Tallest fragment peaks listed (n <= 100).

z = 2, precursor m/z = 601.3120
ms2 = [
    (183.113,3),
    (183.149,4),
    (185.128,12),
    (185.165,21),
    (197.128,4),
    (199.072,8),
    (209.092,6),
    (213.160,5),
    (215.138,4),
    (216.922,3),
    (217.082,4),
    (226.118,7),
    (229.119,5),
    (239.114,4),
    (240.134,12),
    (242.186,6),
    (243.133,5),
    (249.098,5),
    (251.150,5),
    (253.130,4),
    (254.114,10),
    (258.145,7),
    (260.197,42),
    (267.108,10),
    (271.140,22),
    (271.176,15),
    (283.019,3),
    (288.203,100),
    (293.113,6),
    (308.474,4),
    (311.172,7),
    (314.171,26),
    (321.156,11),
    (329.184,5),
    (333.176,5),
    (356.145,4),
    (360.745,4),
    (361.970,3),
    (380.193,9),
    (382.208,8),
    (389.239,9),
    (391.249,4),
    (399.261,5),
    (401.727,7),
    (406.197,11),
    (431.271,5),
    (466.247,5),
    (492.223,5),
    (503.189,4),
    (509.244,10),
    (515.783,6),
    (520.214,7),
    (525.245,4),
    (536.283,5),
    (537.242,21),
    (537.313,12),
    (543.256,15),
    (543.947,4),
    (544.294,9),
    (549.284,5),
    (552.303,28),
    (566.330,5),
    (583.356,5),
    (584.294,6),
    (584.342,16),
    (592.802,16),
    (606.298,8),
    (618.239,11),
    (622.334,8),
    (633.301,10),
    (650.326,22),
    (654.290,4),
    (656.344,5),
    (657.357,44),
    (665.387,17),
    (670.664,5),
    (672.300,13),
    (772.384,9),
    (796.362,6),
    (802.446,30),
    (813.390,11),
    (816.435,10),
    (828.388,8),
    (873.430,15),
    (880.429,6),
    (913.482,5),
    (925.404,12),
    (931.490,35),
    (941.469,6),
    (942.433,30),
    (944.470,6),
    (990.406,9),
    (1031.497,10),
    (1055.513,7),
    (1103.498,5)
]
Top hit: NGVEHIYEIK
Estimated confidence: almost certain, 99%
PTMs: none
Elemental formula: C54H84N14O17
Precursor error: -3.7 ppm
Intensity explained: 42%
Bonds covered: 9 of 9
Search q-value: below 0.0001
Protein match: Malate dehydrogenase (mdh, P80039)
Organism: Chlorobaculum tepidum
Stretches of unproven order: none
Marked peaks: 242.19: y2-H2O | 253.13: b3-H2O | 254.11: b3-NH3 | 260.20: y2 | 271.14: b3 | 380.19: internal-EHI | 389.24: y3 | 401.73: y6^2+ | 406.20: internal-IYE | 466.25: y7^2+ | 509.24: a5 | 515.78: y8^2+ | 520.21: b5-NH3 | 537.24: b5 | 543.26: internal-EHIY | 544.29: y9^2+ | 552.30: y4 | 592.80: precursor-NH3^2+ | 622.33: a6 | 633.30: b6-NH3 | 650.33: b6 | 665.39: y5 | 796.36: b7-NH3 | 802.45: y6 | 813.39: b7 | 913.48: y7-H2O | 925.40: b8-NH3 | 931.49: y7 | 942.43: b8 | 1055.51: b9

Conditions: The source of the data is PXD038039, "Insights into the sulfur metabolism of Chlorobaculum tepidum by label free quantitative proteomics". Sample origin: Chlorobaculum tepidum TLS. Experimental condition: material: whole cell lysate; time: 40 hours post incubation. The peptides come from proteins digested with trypsin. Ion dissociation was performed by HCD.